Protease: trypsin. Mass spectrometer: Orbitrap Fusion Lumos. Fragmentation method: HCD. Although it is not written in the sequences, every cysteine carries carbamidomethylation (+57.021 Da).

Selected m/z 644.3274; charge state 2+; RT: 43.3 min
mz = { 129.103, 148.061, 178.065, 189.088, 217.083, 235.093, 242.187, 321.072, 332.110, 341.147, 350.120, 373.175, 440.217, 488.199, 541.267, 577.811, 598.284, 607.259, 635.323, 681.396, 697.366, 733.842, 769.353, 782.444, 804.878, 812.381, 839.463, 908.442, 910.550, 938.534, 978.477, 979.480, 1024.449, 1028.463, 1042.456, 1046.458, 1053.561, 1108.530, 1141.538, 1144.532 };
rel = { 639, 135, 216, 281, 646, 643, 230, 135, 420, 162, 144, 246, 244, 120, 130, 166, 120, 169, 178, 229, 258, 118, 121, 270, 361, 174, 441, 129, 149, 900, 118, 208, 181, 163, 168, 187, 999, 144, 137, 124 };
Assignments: 1053.561 b10, 938.534 b9, 217.083 y2-H2O, 235.093 y2, 839.463 b8, 332.110 y3-H2O, 782.444 b7, 373.175 TGVD internal, 440.217 PDQV internal, 242.187 b2, 681.396 b6, 1046.458 y10, 635.323 p-H2O 2+, 607.259 y6, 577.811 b11 2+, 1028.463 y10-H2O, 341.147 PDQ internal, 350.120 y3, 1141.538 y11-H2O, 541.267 PDQVT internal, 598.284 PDQVTG internal, 488.199 y5-H2O
Top candidate: KLPDQVTGVDTD (0.99)
Mods: none
Calculated monoisotopic mass: 1286.6354 Da
Precursor mass error: +3.8 ppm
Matched intensity: 66%
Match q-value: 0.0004
Observed mass: 1286.640 Da
Termini: one end was not made by the enzyme